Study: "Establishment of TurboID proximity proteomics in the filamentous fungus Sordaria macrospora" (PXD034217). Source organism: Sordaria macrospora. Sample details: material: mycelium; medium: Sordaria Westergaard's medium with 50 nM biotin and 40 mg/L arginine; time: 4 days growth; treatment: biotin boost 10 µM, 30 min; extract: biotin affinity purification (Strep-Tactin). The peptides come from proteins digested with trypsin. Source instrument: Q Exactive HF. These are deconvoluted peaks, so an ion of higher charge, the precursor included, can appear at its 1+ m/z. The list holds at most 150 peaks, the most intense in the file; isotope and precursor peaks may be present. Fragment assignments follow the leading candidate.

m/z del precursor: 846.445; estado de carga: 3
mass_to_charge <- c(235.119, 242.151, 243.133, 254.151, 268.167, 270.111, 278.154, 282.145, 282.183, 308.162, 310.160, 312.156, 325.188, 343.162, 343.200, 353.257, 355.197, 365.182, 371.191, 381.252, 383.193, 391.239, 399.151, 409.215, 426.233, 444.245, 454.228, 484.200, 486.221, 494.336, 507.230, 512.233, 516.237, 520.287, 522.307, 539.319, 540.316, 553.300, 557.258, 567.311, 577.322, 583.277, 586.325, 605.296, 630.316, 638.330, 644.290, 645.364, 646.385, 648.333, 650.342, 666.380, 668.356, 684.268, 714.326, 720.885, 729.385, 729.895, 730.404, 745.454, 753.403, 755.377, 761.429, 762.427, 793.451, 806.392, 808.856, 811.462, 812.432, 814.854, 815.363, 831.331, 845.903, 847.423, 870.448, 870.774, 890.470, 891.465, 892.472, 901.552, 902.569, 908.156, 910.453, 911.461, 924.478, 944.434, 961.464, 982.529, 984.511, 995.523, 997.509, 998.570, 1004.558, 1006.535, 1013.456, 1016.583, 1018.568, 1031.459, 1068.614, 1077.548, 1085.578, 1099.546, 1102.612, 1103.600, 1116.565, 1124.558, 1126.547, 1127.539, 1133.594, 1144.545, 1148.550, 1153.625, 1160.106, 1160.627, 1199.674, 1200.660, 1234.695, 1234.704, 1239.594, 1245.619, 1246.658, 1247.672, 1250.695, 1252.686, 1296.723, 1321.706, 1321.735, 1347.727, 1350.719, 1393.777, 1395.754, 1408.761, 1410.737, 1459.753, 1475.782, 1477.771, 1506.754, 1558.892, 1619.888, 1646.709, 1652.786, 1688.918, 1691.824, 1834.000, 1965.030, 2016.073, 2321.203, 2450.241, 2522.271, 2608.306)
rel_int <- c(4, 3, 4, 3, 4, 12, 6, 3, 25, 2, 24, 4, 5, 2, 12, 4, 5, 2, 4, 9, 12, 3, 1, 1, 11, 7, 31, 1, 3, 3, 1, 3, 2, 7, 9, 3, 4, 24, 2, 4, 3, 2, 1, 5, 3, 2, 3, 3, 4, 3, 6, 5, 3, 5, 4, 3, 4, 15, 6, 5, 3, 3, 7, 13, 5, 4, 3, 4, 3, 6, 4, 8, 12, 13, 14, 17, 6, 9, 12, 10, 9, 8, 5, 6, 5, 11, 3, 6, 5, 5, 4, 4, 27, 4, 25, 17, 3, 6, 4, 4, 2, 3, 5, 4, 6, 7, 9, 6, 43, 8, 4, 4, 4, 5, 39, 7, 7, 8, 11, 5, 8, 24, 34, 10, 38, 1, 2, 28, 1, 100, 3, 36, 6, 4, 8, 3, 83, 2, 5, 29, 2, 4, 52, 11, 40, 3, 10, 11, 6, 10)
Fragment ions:
312.156 → internal PVD
484.200 → b4
507.230 → b9-H2O^2+
516.237 → b9^2+
684.268 → b6
831.331 → b7
944.434 → b8
1013.456 → b9-H2O
1018.568 → y19-H2O^2+
1031.459 → b9
1085.578 → y10-NH3
1102.612 → y10
1126.547 → b10-H2O
1144.545 → b10
1199.674 → y11
1296.723 → y12
1393.777 → y13
Proposed peptide: MQHSAEFISIPPPPVDLFVDAVK (90%)
Molecular formula: C118H181N27O33S
Bonds covered: 9 of 22
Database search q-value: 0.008
From protein: Branched-chain amino acid aminotransferase (SMACR_01473, A0A8S8ZVB6)
Residues: 92-114
Organism: Sordaria macrospora
Neutral mass: 2536.313 Da